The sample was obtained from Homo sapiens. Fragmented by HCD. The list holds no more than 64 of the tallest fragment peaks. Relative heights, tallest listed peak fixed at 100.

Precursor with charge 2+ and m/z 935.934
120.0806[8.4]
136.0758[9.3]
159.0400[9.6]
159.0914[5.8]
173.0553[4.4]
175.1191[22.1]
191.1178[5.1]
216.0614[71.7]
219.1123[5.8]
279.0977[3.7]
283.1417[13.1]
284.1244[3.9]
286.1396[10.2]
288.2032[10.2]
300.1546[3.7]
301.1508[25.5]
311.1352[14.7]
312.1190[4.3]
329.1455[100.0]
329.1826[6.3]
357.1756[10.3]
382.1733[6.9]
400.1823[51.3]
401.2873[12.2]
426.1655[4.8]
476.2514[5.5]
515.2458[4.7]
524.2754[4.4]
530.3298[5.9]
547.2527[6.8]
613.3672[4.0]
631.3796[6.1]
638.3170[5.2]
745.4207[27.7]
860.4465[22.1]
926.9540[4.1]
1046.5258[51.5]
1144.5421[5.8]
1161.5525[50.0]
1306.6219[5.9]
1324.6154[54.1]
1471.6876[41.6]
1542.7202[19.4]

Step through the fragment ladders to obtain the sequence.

Converting the precursor at m/z 935.934 (2+) to neutral mass gives 1869.853 Da.

The y ions, taken from the C-terminus, build up from water plus a proton (19.018):
y1 175.1191: +156.1013 = R
y2 288.2032: +113.0841 = L/I
y3 401.2873: +113.0841 = L/I
y4 530.3298: +129.0425 = E
y5 631.3796: +101.0498 = T
y6 745.4207: +114.0411 = N
y7 860.4465: +115.0258 = D
y8 1046.5258: +186.0793 = W
y9 1161.5525: +115.0267 = D
y10 1324.6154: +163.0629 = Y
y11 1471.6876: +147.0722 = F
y12 1542.7202: +71.0326 = A
Between the last y ion and the whole peptide (MH+): 328.14 = a stretch of undetermined residues

For the b series, read from the N-terminus and start from a proton (1.007):
b1 159.0400: +158.0327 = N(+0.98) with the terminal +43.01
b2 216.0614: +57.0214 = G
b3 329.1455: +113.0841 = L/I
b4 400.1823: +71.0368 = A
b5 547.2527: +147.0704 = F

For the matched peptide, (carb)-N(deam)GLAFYDWDNTELIR, the calculated mass is 1869.853 Da. The steps do not tell L from I, so the letters chosen there are not shown by the ladders.

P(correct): 99%
Labelled peaks: 120.0806 Imm-F; 136.0758 Imm-Y; 159.0400 b1; 159.0914 Imm-W; 175.1191 y1; 191.1178 internal AF-CO; 216.0614 b2; 219.1123 internal AF; 279.0977 internal YD; 288.2032 y2; 301.1508 a3; 311.1352 b3-H2O; 312.1190 b3-NH3; 329.1455 b3; 382.1733 b4-H2O; 400.1823 b4; 401.2873 y3; 426.1655 internal FYD; 530.3298 y4; 547.2527 b5; 613.3672 y5-H2O; 631.3796 y5; 745.4207 y6; 860.4465 y7; 1046.5258 y8; 1161.5525 y9; 1324.6154 y10; 1471.6876 y11; 1542.7202 y12